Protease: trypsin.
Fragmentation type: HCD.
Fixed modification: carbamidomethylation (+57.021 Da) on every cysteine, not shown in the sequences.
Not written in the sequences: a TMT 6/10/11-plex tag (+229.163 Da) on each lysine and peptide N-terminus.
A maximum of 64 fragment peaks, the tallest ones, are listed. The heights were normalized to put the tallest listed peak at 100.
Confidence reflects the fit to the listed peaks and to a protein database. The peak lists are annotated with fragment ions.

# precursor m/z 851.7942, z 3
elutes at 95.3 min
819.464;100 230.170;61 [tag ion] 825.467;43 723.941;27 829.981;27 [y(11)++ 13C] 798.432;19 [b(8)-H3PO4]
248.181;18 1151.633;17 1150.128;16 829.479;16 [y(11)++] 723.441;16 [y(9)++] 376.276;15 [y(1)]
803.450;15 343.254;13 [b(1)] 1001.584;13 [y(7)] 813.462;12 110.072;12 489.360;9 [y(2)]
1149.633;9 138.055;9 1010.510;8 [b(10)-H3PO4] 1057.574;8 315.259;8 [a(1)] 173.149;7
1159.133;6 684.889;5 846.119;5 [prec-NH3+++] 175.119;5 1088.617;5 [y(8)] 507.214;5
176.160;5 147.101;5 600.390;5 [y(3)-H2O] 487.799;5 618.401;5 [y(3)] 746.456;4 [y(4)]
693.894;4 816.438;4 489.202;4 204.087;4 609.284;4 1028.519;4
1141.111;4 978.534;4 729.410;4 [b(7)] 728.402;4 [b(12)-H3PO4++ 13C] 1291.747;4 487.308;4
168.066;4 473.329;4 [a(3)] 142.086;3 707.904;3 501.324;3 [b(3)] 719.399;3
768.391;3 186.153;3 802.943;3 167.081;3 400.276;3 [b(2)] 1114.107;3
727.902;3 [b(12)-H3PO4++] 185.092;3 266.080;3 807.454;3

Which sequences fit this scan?
1. LGTGGGGS[+79.9663]PDKSPSAQELK (high)

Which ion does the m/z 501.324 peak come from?
The peak at m/z 501.324 comes from b(3), that is, the first 3 residues (LGT), charge 1+.

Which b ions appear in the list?
b1, b2, b3 and b7.